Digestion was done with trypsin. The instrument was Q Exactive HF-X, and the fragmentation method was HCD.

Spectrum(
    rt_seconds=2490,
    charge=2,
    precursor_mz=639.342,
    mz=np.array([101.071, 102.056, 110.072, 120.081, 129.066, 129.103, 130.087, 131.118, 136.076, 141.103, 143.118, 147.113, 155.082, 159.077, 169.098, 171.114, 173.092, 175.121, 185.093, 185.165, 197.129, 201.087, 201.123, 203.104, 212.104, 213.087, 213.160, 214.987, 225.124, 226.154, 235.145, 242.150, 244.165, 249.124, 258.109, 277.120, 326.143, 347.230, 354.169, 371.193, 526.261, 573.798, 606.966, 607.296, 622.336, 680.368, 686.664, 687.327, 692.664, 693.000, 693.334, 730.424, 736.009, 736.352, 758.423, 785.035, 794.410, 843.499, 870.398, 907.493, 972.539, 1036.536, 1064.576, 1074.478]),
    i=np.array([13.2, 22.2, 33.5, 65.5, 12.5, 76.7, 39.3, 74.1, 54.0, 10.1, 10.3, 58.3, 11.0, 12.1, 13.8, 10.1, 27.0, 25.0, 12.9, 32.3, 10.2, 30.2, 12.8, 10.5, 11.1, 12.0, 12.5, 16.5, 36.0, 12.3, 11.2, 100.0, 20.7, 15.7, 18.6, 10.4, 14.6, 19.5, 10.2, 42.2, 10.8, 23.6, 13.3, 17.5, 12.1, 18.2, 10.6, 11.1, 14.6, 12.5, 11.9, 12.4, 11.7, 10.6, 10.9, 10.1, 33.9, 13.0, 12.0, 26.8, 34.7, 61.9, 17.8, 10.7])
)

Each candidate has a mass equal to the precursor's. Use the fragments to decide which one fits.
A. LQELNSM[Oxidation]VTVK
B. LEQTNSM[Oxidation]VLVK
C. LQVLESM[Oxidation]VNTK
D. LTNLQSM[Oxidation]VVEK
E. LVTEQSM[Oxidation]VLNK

A.

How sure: 99%
Ions assigned:
mz,ion
101.07,Q immonium
102.06,E immonium
129.10,y1-H2O
130.09,y1-NH3
147.11,y1
225.12,b2-NH3
242.15,b2
347.23,y3
354.17,b3-NH3
371.19,b3
573.80,y10-H2O++
680.37,y6
794.41,y7
843.50,y8-CH4SO
907.49,y8
972.54,y9-CH4SO
1036.54,y9